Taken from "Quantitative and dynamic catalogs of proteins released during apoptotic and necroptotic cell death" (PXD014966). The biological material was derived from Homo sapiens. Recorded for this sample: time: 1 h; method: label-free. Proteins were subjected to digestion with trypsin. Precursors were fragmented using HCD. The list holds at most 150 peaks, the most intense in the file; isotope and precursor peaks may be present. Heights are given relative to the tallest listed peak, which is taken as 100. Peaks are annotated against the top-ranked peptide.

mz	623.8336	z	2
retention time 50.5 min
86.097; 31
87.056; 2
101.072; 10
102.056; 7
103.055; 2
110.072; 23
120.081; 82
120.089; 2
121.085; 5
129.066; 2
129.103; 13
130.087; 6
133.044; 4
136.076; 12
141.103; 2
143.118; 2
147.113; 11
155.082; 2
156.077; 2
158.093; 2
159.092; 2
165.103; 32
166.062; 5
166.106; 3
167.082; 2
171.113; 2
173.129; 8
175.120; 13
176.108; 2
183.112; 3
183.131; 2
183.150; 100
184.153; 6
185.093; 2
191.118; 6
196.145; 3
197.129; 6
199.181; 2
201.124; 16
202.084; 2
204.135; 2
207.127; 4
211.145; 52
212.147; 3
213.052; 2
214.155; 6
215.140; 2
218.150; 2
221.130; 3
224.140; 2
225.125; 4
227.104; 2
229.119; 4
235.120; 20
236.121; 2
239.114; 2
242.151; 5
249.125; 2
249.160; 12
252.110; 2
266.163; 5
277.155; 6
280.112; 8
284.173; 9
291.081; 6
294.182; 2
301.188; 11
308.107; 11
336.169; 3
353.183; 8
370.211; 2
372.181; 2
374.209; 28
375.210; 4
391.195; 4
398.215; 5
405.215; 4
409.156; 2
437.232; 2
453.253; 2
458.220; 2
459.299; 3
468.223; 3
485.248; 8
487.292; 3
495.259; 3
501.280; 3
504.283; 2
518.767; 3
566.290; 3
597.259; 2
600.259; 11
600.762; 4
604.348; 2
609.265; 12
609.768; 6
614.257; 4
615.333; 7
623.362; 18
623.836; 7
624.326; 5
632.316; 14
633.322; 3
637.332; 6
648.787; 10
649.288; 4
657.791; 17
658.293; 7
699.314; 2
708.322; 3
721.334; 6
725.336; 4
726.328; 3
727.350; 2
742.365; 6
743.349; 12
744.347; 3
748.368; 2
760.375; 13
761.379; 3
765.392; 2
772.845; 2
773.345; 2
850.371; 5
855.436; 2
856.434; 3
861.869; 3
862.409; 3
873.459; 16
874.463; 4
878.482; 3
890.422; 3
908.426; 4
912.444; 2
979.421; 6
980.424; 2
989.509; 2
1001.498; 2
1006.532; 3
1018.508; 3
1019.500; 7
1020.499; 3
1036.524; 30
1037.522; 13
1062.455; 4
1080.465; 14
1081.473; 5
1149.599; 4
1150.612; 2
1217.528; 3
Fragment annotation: y_1 +K 147.113, y_2 +H 284.173, y_3 +N 398.215, y_4 +S 485.248, y_5 +F 632.316, y_6 +Q 760.375, y_7 +I 873.459, y_7++ 437.232, y_8 +Y 1036.524, y_8++ 518.767, y_9 +I 1149.599, b_2 +PI 211.145, b_3 +Y 374.209, b_4 +I 487.292, y_1-H2O 129.103, y_1-NH3 130.087, y_2-H2O 266.163, y_4-NH3 468.223, y_6-H2O 742.365, y_6-NH3 743.349, y_6-NH3++ 372.181, y_7-NH3 856.434, y_8-H2O 1018.508, y_8-NH3 1019.500, a_2 183.150, a_4 459.299, precursor++ 623.836, internal-SN 202.084, internal-IQ-CO 214.155, internal-IQ 242.151, internal-IY-CO 249.160, internal-NH 252.110, internal-IY 277.155, internal-YIQ 405.215, imm L/I 86.097, imm N 87.056, imm Q 101.072, imm H 110.072, imm F 120.081, imm Y 136.076, imm F M+1 121.085, a_2 M+1 184.153, b_2 M+1 212.147, b_3 M+1 375.210, y_5 M+1 633.322, y_6-NH3 M+1 744.347, y_6 M+1 761.379, y_7 M+1 874.463, y_8-NH3 M+1 1020.499, y_8 M+1 1037.522, y_9 M+1 1150.612
First choice: PIYIQFSNHK (0.99)
PTMs: none
Error: +1.6 ppm
Explained intensity: 57%
Organism: Homo sapiens
Peptide ends: one end was not made by the enzyme